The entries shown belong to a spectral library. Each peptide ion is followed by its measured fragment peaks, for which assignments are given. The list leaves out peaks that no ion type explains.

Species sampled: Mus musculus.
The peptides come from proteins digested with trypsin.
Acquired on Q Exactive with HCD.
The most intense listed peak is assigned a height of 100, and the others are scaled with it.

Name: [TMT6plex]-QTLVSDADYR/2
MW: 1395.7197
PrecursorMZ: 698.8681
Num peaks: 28
112.088 3 immonium R-NH3
136.076 17 immonium Y
157.108 2 y1-H2O+
158.093 7 y1-NH3+
175.119 23 y1+
203.066 1 int. SD
215.139 1 int. TL
230.170 33 tag ion
320.172 2 y2-H2O+
321.156 11 y2-NH3+
330.234 8 a1+
338.182 100 y2+
358.229 15 b1+
389.130 1 int. SDAD
431.282 3 a2+
441.266 2 b2-H2O+
459.277 12 b2+
524.247 6 y4+
544.364 3 a3+
554.352 2 b3-H2O+
572.361 14 b3+
643.434 1 a4+
671.429 9 b4+
758.462 1 b5+
873.488 9 b6+
944.529 2 b7+
1039.507 1 y9+
1059.554 8 b8+
Est. probability: 99%

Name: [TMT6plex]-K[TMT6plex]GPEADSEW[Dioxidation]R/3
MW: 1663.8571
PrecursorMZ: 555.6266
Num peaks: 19
102.055 8 immonium E
112.087 20 immonium R-NH3
158.092 27 y1-NH3+
175.119 53 y1+
230.170 94 tag ion
294.218 13 b1++
322.728 16 b2++
376.161 69 y2-NH3+
393.188 61 y2+
435.776 51 b4++
471.294 12 b5++
528.808 100 b6++
563.319 14 b7-H2O++
572.323 21 b7++
587.426 9 b1+
609.262 92 y4+
636.847 21 b8++
795.326 15 y6+
1078.443 15 y9+
Est. probability: 90%